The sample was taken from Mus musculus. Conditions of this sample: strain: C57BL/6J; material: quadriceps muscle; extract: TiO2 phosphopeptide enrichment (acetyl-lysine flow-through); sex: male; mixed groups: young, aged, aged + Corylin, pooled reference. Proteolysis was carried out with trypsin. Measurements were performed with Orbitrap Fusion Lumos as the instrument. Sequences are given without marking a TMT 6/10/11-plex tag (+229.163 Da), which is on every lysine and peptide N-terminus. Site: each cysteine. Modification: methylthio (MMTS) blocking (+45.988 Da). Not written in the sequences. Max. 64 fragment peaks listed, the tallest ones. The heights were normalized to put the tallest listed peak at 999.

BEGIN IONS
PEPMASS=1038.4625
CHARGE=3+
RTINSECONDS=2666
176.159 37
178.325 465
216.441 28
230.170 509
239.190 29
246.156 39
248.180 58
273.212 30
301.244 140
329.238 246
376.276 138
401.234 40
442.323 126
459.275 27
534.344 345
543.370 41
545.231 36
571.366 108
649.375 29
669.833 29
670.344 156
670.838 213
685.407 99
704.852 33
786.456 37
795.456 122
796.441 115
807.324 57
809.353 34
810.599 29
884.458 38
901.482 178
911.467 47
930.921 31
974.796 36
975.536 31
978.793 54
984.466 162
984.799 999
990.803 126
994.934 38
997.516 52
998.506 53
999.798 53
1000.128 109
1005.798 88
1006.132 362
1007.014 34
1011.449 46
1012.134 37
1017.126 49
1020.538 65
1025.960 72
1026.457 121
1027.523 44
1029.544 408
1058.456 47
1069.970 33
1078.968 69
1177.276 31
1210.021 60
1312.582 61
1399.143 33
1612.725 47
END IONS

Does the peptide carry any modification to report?
Yes. Mods: phosphorylation on S8 and oxidation on M12.

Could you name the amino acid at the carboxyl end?
Lysine (K)

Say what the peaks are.
376.276 (y1 +K); 534.344 (y3 +GT); 795.456 (y5 +FN); 997.516 (y7 +SD); 670.344 (y10^2 +ARD); 994.934 (y15^2); 329.238 (b1 +V); 442.323 (b2 +I); 571.366 (b3 +E); 685.407 (b4 +N); 786.456 (b5 +T); 901.482 (b6 +D); 884.458 (b6-NH3); 1027.523 (b8-H3PO4); 301.244 (a1); 543.370 (a3); 1005.798 (p-H3PO4^3); 1017.126 (p-CH4SO^3); 230.170 (intact tag)

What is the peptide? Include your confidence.
VIENTDGS(ph)EEEM(ox)DARDSDFNGTK - confident, 99%

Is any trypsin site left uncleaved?
1, located after R15.